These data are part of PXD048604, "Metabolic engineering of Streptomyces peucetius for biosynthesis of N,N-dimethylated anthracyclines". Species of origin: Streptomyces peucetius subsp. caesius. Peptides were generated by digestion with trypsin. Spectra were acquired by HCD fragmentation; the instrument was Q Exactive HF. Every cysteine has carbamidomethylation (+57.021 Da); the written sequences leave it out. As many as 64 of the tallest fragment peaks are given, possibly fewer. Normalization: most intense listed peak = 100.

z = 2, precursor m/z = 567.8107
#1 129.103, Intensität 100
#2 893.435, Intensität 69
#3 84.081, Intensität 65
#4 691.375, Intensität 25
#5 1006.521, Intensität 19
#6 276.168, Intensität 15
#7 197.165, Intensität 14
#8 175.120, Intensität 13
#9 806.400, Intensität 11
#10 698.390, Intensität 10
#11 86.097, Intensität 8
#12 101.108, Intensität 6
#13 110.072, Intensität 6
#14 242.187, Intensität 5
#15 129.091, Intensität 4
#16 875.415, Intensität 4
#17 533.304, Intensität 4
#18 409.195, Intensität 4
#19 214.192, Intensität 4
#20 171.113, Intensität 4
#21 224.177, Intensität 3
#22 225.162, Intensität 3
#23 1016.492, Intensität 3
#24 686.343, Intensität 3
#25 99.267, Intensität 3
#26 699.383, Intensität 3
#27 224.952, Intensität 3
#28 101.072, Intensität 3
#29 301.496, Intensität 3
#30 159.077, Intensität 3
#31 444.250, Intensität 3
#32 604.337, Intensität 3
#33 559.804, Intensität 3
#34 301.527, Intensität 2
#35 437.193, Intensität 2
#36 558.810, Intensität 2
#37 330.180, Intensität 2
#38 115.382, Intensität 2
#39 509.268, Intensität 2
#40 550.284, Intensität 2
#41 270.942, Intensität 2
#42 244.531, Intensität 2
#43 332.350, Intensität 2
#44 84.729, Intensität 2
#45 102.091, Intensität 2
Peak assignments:
175.120 y1 +R
533.304 y5
604.337 y6 +A
691.375 y7 +S
806.400 y8 +D
893.435 y9 +S
1006.521 y10 +I
242.187 b2 +KI
444.250 b4 +SD
330.180 y3-NH3
875.415 y9-H2O
224.177 b2-H2O
225.162 b2-NH3
101.108 a1
214.192 a2
558.810 p-H2O^2
159.077 internal SA
84.081 K-NH3 immonium
86.097 L/I immonium
Sequence: KISDSASVTAR
How sure: 0.99
Modifications: none
Formula: C46H83N15O18
Explained intensity: 55%
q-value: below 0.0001
Observed mass: 1133.607 Da
Residues the ladder does not order: S7-A10